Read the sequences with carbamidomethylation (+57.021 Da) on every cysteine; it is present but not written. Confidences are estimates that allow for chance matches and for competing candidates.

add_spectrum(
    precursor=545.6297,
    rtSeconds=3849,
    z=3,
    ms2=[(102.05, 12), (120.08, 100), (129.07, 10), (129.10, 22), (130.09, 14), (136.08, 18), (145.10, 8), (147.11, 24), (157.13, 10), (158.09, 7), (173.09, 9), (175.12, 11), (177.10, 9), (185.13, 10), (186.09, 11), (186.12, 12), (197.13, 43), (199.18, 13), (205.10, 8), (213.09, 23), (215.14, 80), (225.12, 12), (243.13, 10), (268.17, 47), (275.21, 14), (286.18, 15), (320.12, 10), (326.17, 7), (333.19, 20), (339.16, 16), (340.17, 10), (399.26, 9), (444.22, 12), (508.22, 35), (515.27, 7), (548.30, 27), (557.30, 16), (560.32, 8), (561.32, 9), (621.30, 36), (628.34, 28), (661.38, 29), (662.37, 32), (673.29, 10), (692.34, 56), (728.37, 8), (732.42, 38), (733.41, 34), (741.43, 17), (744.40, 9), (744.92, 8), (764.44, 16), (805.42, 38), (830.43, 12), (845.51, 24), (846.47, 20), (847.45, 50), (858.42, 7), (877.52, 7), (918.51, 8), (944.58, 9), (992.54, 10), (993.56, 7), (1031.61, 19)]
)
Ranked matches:
1) FGDANVSVIAIGTDKK: 99%
Mods: none; Elemental formula: C72H119N19O24; Calculated mass: 1633.8675 Da; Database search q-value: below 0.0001; Observed mass: 1633.867 Da
Peaks accounted for: 120.08 imm F, 129.10 y1-H2O, 130.09 y1-NH3, 147.11 y1, 177.10 a2, 205.10 b2, 268.17 internal-VSV-H2O, 275.21 y2, 286.18 internal-VSV, 320.12 b3, 399.26 internal-VSVI, 548.30 y5, 661.38 y6, 673.29 b7-H2O, 732.42 y7, 744.40 y15^2, 845.51 y8, 944.58 y9, 1031.61 y10

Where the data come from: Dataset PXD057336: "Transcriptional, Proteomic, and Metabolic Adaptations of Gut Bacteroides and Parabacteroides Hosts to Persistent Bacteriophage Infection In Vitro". Enzymatic digestion was performed using trypsin. Instrument = Orbitrap Exploris 480; fragmentation = HCD.